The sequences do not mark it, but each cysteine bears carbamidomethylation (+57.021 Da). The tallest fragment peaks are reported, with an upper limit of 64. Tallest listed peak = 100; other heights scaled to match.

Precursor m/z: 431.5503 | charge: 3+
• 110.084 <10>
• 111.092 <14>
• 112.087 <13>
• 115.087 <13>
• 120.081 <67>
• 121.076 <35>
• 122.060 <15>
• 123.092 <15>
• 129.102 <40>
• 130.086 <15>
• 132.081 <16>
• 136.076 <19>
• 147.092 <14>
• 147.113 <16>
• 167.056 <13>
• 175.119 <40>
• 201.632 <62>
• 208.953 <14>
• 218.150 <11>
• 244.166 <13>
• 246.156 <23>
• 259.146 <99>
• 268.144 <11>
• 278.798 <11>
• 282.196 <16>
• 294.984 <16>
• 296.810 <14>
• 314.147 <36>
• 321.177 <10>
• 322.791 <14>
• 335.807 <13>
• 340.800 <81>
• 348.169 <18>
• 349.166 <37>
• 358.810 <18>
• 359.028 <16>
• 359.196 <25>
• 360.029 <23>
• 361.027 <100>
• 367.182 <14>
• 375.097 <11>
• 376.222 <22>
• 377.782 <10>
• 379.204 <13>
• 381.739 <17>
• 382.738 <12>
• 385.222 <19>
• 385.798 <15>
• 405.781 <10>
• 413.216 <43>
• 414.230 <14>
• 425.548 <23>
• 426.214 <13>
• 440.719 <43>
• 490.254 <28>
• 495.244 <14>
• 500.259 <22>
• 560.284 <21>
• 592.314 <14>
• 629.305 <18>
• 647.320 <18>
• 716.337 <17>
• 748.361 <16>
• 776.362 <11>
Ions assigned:
175.119 → y(1)
246.156 → y(2)
201.632 → y(3) 2+
259.146 → y(4) 2+
367.182 → y(6) 2+
440.719 → y(7) 2+
490.254 → y(8) 2+
379.204 → y(9) 3+
314.147 → b(2)
413.216 → b(3)
560.284 → b(4)
647.320 → b(5)
776.362 → b(6)
500.259 → y(4)-NH3
716.337 → y(6)-NH3
629.305 → b(5)-H2O
385.222 → a(3)
748.361 → a(6)
425.548 → precursor-H2O 3+
112.087 → imm. R-NH3
120.081 → imm. F
Assignment: (fo)-ERVFSEDRAR [0.65]

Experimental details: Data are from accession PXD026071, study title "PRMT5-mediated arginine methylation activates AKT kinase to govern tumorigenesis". Organism: Homo sapiens. The sample: strain: HEK293T; material: cells; genotype: HA-AKT1 overexpression; time: 48 h post transfection; extract: HA immunoprecipitation, AKT1 gel band. The enzyme used for digestion was trypsin. Fragmentation was carried out by HCD, with Orbitrap Fusion Lumos as the instrument.